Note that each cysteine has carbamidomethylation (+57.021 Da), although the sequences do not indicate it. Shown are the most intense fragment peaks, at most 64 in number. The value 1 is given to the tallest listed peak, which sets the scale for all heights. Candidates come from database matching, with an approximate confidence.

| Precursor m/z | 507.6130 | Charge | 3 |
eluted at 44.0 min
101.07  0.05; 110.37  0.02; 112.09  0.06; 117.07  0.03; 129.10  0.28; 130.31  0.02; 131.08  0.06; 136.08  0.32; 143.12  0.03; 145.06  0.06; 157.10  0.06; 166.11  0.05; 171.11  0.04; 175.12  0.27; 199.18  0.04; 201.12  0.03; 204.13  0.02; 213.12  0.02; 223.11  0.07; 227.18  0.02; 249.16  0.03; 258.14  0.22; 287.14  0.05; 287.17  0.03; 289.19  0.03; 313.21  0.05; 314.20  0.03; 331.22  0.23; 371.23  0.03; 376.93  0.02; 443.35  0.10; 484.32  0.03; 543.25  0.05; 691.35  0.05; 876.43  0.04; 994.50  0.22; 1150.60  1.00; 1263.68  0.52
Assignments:
175.12: y1+ +R
331.22: y2+ +R
166.11: y2++
994.50: y8+
1150.60: y10+ +GV
1263.68: y11+ +L
145.06: b2+ +SG
258.14: b3+ +L
371.23: b4+ +L
313.21: y2-H2O+
314.20: y2-NH3+
691.35: y5-NH3+
876.43: y7-NH3+
117.07: a2+
129.10: int(GV-CO)
143.12: int(GL-CO)
157.10: int(GV)
171.11: int(GL)
199.18: int(LL-CO)
201.12: int(VT)
227.18: int(LL)
287.14: int(TGQ)
101.07: imm. Q
112.09: imm. R-NH3
136.08: imm. Y
Interpretation: SGLLGVTGQYVDRR
Confidence in the match: very likely, 90%
Intensity explained: 88%; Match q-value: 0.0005; Protein: Acetate kinase (ackA, A0AA87TG05); Observed mass: 1519.817 Da; Order not shown by the fragments: S1-G2, G5-V6, T7-D12

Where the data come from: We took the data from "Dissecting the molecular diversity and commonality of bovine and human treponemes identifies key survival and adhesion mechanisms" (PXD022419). Sample details: material: cell pellet. The protease here was trypsin. The measurements were made on Q Exactive.